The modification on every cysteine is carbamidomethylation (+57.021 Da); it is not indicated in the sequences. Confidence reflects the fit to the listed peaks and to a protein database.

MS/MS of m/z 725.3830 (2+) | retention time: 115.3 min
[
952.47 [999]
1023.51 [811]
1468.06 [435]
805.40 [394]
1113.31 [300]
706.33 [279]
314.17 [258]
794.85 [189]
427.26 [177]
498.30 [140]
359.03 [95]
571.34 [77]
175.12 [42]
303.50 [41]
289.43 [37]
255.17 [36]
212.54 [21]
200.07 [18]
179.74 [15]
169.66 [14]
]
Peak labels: y1 = 175.12, y6 = 706.33, y7 = 805.40, y8 = 952.47, y9 = 1023.51, b3 = 314.17, b4 = 427.26, b5 = 498.30
First choice: (+27.99)-TALIAFVATETER - fairly confident, 85%; else anything else - doubtful, 15%
Mods: formylation on the N-terminus
Chemical formula: C64H104N16O22
Monoisotopic mass: 1448.7511 Da
Backbone bonds with an ion: 6 of 12
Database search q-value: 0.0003
Neutral mass: 1448.751 Da

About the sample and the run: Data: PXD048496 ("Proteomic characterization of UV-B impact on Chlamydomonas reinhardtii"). The origin of the sample is Chlamydomonas reinhardtii. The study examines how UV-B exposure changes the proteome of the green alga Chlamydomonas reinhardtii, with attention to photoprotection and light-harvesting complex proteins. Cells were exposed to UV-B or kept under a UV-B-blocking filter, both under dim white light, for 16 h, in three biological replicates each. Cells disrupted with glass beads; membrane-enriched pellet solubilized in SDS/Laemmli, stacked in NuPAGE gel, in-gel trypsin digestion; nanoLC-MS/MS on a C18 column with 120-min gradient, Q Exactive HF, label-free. The digestion used trypsin. The mass spectrometer was Q Exactive HF.